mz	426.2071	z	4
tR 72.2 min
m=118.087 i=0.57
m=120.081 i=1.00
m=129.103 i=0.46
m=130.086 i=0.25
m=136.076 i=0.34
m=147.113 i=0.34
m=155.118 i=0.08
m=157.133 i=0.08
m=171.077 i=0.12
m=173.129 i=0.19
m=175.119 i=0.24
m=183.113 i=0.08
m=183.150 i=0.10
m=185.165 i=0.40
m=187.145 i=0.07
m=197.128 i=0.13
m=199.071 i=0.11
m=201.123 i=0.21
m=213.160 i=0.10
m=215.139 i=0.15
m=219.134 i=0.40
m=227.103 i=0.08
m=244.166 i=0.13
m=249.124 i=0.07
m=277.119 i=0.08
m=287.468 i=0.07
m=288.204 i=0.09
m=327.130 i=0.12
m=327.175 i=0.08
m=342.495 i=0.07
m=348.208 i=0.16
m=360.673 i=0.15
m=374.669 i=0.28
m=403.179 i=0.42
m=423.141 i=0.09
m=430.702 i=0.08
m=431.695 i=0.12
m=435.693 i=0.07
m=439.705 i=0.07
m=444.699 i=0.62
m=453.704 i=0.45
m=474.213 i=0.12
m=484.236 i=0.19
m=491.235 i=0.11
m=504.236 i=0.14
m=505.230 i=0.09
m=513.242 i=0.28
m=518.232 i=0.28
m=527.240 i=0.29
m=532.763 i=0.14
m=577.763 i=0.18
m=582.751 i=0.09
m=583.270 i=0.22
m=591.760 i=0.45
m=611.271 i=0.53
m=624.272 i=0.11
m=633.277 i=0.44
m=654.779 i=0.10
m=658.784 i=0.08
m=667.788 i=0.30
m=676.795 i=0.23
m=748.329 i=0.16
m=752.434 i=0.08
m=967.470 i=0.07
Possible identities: no peptide assigned

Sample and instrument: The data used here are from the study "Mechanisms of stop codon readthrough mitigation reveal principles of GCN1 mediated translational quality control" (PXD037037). Organisms in this study: Caenorhabditis elegans and Homo sapiens. For digestion, trypsin was used. Acquisition details: instrument Q Exactive HF, fragmentation HCD.